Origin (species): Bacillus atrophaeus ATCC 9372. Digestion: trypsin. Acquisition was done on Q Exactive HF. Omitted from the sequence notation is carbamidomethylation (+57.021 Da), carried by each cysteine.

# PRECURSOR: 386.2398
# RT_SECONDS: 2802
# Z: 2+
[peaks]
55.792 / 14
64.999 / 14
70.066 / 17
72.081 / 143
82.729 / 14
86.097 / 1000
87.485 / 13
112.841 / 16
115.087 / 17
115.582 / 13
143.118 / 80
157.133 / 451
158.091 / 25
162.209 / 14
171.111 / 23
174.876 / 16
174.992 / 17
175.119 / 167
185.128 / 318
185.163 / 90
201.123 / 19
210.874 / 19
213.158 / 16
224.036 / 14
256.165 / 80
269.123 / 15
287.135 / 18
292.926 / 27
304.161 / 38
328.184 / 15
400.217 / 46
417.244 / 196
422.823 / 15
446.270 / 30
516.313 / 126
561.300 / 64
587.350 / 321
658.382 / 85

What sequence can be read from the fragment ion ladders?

The neutral mass of the precursor (m/z 386.2398, 2+) is 770.465 Da.

y fragments, read from the C-terminus, starting with one water and one proton (19.018):
y1 175.119: +156.101 = R
y2 304.161: +129.042 = E
y3 417.244: +113.083 = L/I
y4 516.313: +99.069 = V
y5 587.350: +71.037 = A
y6 658.382: +71.032 = A
Remainder from the last y ion to MH+: 113.09 = L/I

With a proton (1.007) as the starting point, the b ladder from the N-terminus reads:
b2 185.128: +184.121 = perhaps A + L/I (order unknown)
b3 256.165: +71.037 = A

The spectrum matches LAAVLER, whose calculated mass is 770.465 Da. The masses do not tell L from I, so that choice is not read from the ladders.

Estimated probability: 99%
Annotation:
ion	m/z
y1	175.119
y2	304.161
y3	417.244
y4	516.313
y5	587.350
y6	658.382
b2	185.128
b3	256.165
y1-17	158.091
y2-17	287.135
y3-17	400.217
a2	157.133
int. AV-28	143.118
int. AV	171.111
int. VL-28	185.163
int. VL	213.158
V immonium	72.081
L/I immonium	86.097